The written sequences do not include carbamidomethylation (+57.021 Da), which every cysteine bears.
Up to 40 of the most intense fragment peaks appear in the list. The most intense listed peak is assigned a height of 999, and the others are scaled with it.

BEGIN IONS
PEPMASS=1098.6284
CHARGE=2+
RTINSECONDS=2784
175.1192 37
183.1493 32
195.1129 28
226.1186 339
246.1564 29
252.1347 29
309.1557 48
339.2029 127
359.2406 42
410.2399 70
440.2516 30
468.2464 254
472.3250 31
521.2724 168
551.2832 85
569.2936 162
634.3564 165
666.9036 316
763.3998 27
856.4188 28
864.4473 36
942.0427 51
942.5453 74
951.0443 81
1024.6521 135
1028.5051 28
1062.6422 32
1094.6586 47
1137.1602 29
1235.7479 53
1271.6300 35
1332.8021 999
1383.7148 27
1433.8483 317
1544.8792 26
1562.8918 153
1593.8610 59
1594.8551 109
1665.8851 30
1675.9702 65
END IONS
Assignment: [Gln->pyro-Glu]-QALPQLETPPNPSALLALLAR (confidence 0.99)
Elemental formula: C100H166N26O29; Share of listed intensity explained: 86%; Backbone bonds with an ion: 11 of 20; Source protein: Calmodulin-regulated spectrin-associated protein 3 (CAMSAP3, Q9P1Y5); Position in protein: 90-110; Order taken from the database: Q1-L3, P4-Q5, P10-N11, P12-A17
Ions assigned:
- y(13)+, 1332.8021
- internal PQ, 226.1186
- y(14)+, 1433.8483
- y(13)++, 666.9036
- internal PQLE, 468.2464
- b(5)+, 521.2724
- b(6)+, 634.3564
- internal PQLET, 569.2936
- y(15)+, 1562.8918
- y(10)+, 1024.6521
- internal LPQ, 339.2029
- y(18)++, 951.0443
- y(18)-H2O++ 13C, 942.5453
- internal ALPQ, 410.2399
- y(16)+, 1675.9702
- y(12)+, 1235.7479
- y(18)-H2O++, 942.0427
- internal PPN, 309.1557
- y(3)+, 359.2406
- y(1)+, 175.1192
- b(8)+, 864.4473
- y(4)+, 472.3250
- y(2)+, 246.1564
- internal PP, 195.1129
- b(7)+, 763.3998
- y(15)-H2O+, 1544.8792

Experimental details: The material is from Homo sapiens. The sample: strain: HEK293T; material: cells; treatment: MAGED2 R446C bait; genotype: MAGED2 R446C. The proteins were cleaved with trypsin. Fragmentation was done with HCD.